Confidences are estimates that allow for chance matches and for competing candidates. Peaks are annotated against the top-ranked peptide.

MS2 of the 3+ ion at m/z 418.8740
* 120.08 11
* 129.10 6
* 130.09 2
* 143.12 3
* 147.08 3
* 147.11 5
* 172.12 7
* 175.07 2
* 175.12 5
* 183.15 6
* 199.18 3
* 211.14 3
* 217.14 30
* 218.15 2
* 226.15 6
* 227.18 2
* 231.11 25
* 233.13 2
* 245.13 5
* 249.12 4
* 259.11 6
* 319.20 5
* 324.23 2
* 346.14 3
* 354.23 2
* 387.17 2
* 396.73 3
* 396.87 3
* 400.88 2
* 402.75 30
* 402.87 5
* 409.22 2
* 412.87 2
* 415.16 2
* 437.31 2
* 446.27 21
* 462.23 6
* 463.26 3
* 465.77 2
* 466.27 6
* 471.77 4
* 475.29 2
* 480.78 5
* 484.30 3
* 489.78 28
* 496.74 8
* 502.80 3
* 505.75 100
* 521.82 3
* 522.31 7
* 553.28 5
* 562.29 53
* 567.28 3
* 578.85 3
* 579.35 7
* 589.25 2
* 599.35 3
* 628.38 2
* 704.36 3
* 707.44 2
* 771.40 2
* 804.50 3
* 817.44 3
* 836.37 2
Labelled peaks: 505.75 is y8^2; 562.29 is y9^2; 217.14 is a2; 120.08 is imm F; 496.74 is y8-18^2; 462.23 is y7^2; 175.12 is y1; 245.13 is b2; 553.28 is y9-18^2; 589.25 is y4-17; 412.87 is parent-18^3
ID: MLSGFLC(+57.02)RDR [90%]
Molecular formula: C52H87N17O15S2
Calculated monoisotopic mass: 1253.6009 Da
Precursor error: -0.6 ppm
Measured neutral mass: 1253.600 Da
Likely also present: EFSSPKLFTAK/3 at m/z 418.90, with 147.11 is y1; 218.15 is y2; 319.20 is y3; 466.27 is y4; 579.35 is y5; 707.44 is y6; 804.50 is y7

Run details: The sample: run type: standard. Fragment ions were generated by HCD. Sample: chemically synthesised peptides.